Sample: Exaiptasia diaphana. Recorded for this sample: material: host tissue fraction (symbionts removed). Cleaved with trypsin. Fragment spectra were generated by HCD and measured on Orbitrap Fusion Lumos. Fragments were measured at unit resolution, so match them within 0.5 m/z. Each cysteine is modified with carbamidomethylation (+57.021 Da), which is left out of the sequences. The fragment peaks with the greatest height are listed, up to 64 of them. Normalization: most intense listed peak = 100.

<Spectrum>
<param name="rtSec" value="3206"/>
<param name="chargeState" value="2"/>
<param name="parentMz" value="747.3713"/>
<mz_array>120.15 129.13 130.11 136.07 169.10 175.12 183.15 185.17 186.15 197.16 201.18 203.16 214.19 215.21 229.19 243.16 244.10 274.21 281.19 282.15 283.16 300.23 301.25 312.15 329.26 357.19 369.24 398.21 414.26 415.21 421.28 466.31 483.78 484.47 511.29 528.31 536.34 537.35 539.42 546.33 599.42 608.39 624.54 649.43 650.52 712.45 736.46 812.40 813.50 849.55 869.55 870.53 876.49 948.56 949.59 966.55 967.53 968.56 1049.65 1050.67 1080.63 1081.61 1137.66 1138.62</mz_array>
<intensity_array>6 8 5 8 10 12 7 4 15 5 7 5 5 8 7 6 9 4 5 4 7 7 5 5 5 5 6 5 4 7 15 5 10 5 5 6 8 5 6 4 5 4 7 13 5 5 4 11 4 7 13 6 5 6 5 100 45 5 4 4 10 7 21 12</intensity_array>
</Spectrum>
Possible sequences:
#1 IDQGNPGYLDFVR - high
Chemical formula: C67H100N18O21; Monoisotopic mass: 1492.7310 Da; Share of listed intensity explained: 63%; Protein's organism: Exaiptasia diaphana; Precursor neutral mass: 1492.728 Da; Residues the ladder does not order: I1-D2
Fragment ions: imm F = 120.15; imm Y = 136.07; y1 = 175.12; a2 = 201.18; b2 = 229.19; y2 = 274.21; a3 = 329.26; b3 = 357.19; b4 = 414.26; y3 = 421.28; y8++ = 483.78; b5-NH3 = 511.29; b5 = 528.31; y4 = 536.34; b6-NH3 = 608.39; y5 = 649.43; y5 iso1 = 650.52; y6 = 812.40; y6 iso1 = 813.50; y7 = 869.55; y7 iso1 = 870.53; y8-H2O = 948.56; y8 = 966.55; y8 iso1 = 967.53; y9 = 1080.63; y9 iso1 = 1081.61; y10 = 1137.66; y10 iso1 = 1138.62